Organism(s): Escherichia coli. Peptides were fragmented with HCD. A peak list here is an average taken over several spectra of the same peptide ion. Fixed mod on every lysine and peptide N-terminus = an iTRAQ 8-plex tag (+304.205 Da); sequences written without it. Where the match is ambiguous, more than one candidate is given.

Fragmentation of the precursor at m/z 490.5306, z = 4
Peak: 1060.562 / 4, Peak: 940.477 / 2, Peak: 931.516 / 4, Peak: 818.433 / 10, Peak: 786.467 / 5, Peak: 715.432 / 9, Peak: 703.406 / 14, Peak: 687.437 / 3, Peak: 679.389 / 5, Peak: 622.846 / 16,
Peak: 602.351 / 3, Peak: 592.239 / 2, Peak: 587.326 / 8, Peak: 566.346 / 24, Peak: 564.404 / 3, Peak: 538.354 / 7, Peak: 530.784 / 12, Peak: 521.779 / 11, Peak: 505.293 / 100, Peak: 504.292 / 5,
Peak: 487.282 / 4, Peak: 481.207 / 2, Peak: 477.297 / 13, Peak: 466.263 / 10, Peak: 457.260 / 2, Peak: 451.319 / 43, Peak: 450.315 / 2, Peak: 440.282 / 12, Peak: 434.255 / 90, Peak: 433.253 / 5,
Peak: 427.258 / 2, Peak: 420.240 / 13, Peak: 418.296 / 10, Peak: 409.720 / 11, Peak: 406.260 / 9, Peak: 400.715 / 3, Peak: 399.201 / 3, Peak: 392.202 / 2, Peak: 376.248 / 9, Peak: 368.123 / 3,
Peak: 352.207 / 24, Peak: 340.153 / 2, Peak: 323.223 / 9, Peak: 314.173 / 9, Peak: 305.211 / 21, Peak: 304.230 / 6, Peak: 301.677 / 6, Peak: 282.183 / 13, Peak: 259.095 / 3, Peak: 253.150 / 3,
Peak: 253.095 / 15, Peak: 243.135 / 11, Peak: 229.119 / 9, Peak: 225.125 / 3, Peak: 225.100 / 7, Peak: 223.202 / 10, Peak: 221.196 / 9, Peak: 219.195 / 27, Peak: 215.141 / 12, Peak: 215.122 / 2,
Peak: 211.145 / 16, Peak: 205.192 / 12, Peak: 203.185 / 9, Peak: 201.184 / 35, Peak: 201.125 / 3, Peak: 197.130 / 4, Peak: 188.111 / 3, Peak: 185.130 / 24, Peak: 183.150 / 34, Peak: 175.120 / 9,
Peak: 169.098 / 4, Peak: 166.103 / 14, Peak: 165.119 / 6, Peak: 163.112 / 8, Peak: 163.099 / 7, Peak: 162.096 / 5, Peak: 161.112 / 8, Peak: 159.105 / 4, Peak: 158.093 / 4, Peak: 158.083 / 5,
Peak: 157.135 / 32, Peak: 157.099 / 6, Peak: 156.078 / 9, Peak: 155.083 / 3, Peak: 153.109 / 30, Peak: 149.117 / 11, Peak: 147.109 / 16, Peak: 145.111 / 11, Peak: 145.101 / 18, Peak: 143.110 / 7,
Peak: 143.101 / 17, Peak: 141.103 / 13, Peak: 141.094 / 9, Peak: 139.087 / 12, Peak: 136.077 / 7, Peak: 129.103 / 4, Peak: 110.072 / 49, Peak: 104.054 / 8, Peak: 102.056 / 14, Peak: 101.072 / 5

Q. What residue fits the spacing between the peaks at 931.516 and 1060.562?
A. Delta = 129.046; match: glutamate (E) (residue mass 129.043).

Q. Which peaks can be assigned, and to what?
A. 451.319: y(1) | 566.346: y(2) | 703.406: y(3) | 352.207: y(3)^2 | 818.433: y(4) | 409.720: y(4)^2 | 931.516: y(5) | 466.263: y(5)^2 | 1060.562: y(6) | 530.784: y(6)^2 | 587.326: y(7)^2 | 622.846: y(8)^2 | 679.389: y(9)^2 | 434.255: b(1) | 505.293: b(2) | 602.351: b(3) | 715.432: b(4) | 786.467: b(5) | 400.715: y(4)-H2O^2 | 457.260: y(5)-H2O^2 | 521.779: y(6)-H2O^2 | 487.282: b(2)-H2O | 406.260: a(1) | 477.297: a(2) | 687.437: a(4) | 141.103: AP-CO internal | 157.135: LA-CO internal | 169.098: AP internal | 183.150: PL-CO internal | 185.130: LA internal | 201.125: LD-CO internal | 211.145: PL internal | 215.141: IE-CO internal | 225.100: DH-CO internal | 225.125: IE-H2O internal | 229.119: LD internal | 243.135: IE internal | 253.095: DH internal | 282.183: APL internal | 314.173: AIE internal | 368.123: DHD internal | 427.258: LAIE internal | 481.207: LDHD internal | 102.056: immonium E | 110.072: immonium H | 305.211: whole tag

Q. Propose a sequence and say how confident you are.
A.
* EAPLAIELDHDK [0.99]

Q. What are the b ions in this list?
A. b1, b2, b3, b4 and b5.

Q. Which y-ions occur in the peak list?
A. y1, y2, y3, y4, y5, y6, y7, y8 and y9.